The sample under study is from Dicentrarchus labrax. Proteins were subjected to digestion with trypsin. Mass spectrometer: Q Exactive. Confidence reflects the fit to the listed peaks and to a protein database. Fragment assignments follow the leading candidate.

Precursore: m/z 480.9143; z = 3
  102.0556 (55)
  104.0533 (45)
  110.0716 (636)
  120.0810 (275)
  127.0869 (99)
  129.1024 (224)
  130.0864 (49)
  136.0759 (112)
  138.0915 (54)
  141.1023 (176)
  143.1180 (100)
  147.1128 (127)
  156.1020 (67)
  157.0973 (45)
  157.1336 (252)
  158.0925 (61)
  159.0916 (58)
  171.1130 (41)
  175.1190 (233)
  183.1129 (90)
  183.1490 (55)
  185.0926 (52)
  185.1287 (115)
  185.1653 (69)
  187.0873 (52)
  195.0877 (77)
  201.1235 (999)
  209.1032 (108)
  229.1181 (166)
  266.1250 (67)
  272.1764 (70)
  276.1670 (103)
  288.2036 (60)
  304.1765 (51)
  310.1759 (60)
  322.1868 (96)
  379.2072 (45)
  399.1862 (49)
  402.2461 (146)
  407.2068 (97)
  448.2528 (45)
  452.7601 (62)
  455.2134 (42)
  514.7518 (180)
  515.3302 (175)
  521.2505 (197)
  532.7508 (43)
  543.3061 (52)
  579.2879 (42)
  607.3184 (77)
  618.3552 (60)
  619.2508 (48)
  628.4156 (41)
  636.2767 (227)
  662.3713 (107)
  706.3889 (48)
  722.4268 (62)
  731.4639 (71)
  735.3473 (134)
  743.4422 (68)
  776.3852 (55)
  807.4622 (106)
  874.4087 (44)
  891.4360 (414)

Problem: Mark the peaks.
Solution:
  201.1235 a2
  110.0716 Imm-H
  891.4360 y8
  157.1336 internal-LA-28
  175.1190 y1
  636.2767 y5
  129.1024 internal-GV-28
  521.2505 y4
  514.7518 y9^2+
  229.1181 b2
  735.3473 y6
  185.1287 internal-LA
  209.1032 internal-AH
  276.1670 y2
  407.2068 y3
  322.1868 internal-LAH
  607.3184 b6
  195.0877 internal-HG
  266.1250 internal-AHG
  158.0925 y1-17
  619.2508 y5-17
  706.3889 b7
  157.0973 internal-GV
  104.0533 Imm-M
  379.2072 internal-LAHG
  874.4087 y8-17

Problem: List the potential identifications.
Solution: DLLAHGVVDNMTR
Assignment confidence: high

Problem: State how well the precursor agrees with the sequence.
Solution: Calculation gives m/z 480.9136, hence an error of +1.4 ppm.

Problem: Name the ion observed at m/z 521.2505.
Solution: m/z 521.2505 = y4; the last 4 residues (NMTR), charge 1+.